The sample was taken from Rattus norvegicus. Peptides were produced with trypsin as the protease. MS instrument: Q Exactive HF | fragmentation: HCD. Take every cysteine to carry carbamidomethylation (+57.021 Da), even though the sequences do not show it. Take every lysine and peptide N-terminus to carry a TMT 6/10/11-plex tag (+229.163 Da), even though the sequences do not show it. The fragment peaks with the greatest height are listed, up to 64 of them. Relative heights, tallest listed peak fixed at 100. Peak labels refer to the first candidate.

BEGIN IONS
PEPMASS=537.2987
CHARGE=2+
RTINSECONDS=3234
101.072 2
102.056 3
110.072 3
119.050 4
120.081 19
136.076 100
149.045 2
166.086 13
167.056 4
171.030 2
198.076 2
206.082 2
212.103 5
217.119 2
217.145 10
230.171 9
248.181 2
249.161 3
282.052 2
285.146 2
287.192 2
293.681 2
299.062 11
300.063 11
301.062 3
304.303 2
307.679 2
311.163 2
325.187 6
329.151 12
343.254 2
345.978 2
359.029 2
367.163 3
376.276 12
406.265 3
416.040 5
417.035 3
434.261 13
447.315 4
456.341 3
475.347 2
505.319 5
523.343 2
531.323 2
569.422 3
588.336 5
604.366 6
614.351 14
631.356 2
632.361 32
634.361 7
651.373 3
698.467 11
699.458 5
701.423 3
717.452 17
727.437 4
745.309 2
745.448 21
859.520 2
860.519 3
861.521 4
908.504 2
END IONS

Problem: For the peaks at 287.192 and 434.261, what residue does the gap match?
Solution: The two peaks differ by 147.069; this matches phenylalanine (F), residue mass 147.068.

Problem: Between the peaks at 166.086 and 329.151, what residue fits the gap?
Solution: For a gap of 163.065, the match is tyrosine (Y), with residue mass 163.063.

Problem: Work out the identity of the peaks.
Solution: y1 166.09, y2 329.15, b1 287.19, b2 434.26, b4 632.36, b5 745.45, b6 908.50, b4-H2O 614.35, b5-H2O 727.44, a2 406.27, a4 604.37, a5 717.45, F immonium 120.08, Y immonium 136.08, tag ion 230.17

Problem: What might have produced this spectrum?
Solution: GFPTIYF, probability 98%